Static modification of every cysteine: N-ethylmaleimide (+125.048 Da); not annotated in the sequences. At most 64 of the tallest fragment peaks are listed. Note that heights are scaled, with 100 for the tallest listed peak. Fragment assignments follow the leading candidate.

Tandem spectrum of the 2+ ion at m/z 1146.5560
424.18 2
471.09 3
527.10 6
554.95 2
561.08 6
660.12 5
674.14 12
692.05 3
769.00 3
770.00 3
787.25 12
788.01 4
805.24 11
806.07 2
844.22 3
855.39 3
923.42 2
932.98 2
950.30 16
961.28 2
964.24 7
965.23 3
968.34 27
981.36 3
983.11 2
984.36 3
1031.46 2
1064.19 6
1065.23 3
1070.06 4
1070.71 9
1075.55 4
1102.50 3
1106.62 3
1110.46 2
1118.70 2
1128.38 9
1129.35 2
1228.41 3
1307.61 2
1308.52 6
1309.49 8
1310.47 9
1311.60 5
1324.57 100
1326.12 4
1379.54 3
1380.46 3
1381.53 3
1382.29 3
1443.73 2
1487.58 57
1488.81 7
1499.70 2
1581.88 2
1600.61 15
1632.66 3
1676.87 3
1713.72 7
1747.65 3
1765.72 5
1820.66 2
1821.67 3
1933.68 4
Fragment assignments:
mz,ion
527.10,y5+
844.22,y8+
1324.57,y12+
1487.58,y13+
1600.61,y14+
1713.72,y15+
805.24,b7+
968.34,b8+
1228.41,b10+
1765.72,b15+
1933.68,b17+
561.08,b5-H2O+
674.14,b6-H2O+
787.25,b7-H2O+
950.30,b8-H2O+
1747.65,b15-H2O+
806.07,b7+ M+1
Shortlist: {"SYSQLLLYPYGYTSEPAPDK": "highly likely"}
Mods: none | Monoisotopic mass: 2291.0998 Da | Intensity explained: 62% | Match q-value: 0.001 | Protein's organism: Mus musculus | Termini: one end was not made by the enzyme

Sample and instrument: Protein digestion was performed with trypsin. The fragmentation method was CID, and the measurements were made on Orbitrap Fusion Lumos. Expect fragment mass errors of up to 0.5 m/z.